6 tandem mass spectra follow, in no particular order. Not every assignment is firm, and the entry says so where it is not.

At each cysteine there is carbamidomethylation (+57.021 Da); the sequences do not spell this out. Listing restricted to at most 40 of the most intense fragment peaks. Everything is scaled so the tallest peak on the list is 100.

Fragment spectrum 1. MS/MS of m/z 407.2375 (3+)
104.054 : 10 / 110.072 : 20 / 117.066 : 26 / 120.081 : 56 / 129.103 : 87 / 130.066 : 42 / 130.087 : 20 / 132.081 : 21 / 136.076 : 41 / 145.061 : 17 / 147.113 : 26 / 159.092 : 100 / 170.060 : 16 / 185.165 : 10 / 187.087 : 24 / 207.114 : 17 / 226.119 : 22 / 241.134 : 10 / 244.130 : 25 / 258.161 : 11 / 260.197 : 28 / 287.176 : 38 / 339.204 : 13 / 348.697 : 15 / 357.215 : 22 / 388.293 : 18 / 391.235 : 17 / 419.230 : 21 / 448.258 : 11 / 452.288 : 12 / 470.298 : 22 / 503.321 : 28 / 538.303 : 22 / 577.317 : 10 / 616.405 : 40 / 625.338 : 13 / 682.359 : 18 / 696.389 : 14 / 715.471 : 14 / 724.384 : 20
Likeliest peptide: not identified

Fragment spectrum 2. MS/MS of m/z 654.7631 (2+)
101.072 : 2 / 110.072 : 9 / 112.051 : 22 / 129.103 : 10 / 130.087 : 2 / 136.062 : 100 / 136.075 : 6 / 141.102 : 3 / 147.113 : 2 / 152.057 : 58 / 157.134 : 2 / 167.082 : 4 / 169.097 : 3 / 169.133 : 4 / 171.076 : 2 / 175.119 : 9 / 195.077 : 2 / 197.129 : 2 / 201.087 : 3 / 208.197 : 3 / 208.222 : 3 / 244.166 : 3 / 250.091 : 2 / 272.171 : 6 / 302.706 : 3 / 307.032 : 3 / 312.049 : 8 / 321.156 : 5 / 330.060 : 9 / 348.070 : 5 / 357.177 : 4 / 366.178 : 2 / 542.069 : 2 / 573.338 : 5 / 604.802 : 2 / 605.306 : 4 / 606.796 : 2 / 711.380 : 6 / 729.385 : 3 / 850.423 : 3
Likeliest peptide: not identified

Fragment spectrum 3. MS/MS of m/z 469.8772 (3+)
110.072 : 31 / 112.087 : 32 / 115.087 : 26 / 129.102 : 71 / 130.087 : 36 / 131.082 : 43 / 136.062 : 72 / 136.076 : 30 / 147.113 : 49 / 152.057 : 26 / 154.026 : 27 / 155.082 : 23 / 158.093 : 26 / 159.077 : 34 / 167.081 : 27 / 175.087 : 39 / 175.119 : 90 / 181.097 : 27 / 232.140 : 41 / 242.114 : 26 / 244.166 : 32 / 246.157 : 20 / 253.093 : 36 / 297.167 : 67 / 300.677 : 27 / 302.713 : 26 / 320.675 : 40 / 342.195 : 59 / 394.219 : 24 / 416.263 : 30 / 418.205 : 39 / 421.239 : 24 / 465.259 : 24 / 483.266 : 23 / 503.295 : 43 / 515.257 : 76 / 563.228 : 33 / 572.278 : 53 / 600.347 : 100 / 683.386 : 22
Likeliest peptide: RGS[Phospho]AY[Phospho]IPNTIR [45%]
Ion assignments:
110.072 : 31 none / 112.087 : 32 imm. R-NH3 / 115.087 : 26 none / 129.102 : 71 none / 130.087 : 36 none / 131.082 : 43 none / 136.062 : 72 none / 136.076 : 30 imm. Y / 147.113 : 49 none / 152.057 : 26 none / 154.026 : 27 none / 155.082 : 23 none / 158.093 : 26 y1-NH3 / 159.077 : 34 none / 167.081 : 27 none / 175.087 : 39 none / 175.119 : 90 y1 / 181.097 : 27 none / 232.140 : 41 none / 242.114 : 26 none / 244.166 : 32 none / 246.157 : 20 none / 253.093 : 36 none / 297.167 : 67 none / 300.677 : 27 y5(2+) / 302.713 : 26 none / 320.675 : 40 none / 342.195 : 59 none / 394.219 : 24 none / 416.263 : 30 none / 418.205 : 39 none / 421.239 : 24 none / 465.259 : 24 none / 483.266 : 23 none / 503.295 : 43 y4 / 515.257 : 76 none / 563.228 : 33 none / 572.278 : 53 none / 600.347 : 100 y5 / 683.386 : 22 none

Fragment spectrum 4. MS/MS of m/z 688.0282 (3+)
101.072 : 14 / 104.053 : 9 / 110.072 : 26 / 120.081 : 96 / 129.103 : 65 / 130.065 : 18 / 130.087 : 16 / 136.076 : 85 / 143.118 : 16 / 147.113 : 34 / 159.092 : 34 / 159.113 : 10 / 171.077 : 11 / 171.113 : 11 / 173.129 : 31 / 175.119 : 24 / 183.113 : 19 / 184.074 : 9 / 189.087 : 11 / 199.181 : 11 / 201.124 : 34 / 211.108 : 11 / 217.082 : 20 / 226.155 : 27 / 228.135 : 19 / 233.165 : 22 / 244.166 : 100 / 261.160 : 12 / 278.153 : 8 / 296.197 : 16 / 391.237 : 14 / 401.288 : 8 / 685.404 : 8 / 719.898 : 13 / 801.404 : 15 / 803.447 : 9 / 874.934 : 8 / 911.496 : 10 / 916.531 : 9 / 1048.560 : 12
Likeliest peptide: LSLFSMSRPEGEGSGIGLPK [90%]
Ion assignments:
101.072 : 14 none / 104.053 : 9 imm. M / 110.072 : 26 none / 120.081 : 96 imm. F / 129.103 : 65 y1-H2O / 130.065 : 18 none / 130.087 : 16 y1-NH3 / 136.076 : 85 none / 143.118 : 16 GI-CO internal / 147.113 : 34 y1 / 159.092 : 34 none / 159.113 : 10 none / 171.077 : 11 none / 171.113 : 11 GI internal / 173.129 : 31 a2 / 175.119 : 24 none / 183.113 : 19 b2-H2O / 184.074 : 9 none / 189.087 : 11 none / 199.181 : 11 none / 201.124 : 34 b2 / 211.108 : 11 none / 217.082 : 20 none / 226.155 : 27 y2-H2O / 228.135 : 19 GIG internal / 233.165 : 22 LF-CO internal / 244.166 : 100 y2 / 261.160 : 12 LF internal / 278.153 : 8 none / 296.197 : 16 b3-H2O / 391.237 : 14 none / 401.288 : 8 none / 685.404 : 8 none / 719.898 : 13 none / 801.404 : 15 y16(2+) / 803.447 : 9 none / 874.934 : 8 y17(2+) / 911.496 : 10 none / 916.531 : 9 none / 1048.560 : 12 none

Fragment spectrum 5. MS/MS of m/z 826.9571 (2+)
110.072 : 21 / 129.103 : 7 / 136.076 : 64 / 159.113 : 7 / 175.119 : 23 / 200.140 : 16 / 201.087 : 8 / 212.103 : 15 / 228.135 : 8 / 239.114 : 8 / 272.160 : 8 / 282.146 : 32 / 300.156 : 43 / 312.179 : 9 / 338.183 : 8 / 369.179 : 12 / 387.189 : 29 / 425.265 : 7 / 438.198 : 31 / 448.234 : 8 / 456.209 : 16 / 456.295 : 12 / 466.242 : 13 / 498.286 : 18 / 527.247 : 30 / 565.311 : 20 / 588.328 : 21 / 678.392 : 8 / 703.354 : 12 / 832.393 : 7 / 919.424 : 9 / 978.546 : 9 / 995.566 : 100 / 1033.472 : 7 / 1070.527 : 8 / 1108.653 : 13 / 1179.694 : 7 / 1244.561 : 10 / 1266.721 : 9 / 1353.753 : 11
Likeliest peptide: unidentified

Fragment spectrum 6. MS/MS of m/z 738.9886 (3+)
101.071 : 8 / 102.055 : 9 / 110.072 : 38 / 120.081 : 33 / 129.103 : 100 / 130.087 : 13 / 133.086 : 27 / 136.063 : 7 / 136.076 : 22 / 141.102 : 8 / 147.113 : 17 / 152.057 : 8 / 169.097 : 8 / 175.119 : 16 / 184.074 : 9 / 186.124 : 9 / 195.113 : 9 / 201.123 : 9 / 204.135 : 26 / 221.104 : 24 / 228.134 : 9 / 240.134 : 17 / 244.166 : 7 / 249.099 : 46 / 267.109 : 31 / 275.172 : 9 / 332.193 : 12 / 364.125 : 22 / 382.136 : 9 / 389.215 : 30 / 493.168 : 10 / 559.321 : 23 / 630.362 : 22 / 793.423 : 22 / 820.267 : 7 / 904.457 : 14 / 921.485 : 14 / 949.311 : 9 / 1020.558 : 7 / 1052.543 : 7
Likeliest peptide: unassigned

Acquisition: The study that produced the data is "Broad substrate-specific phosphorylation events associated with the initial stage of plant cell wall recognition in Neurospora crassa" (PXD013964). The origin of the sample is Neurospora crassa. Protein digestion was performed with trypsin. Data were collected on Q Exactive.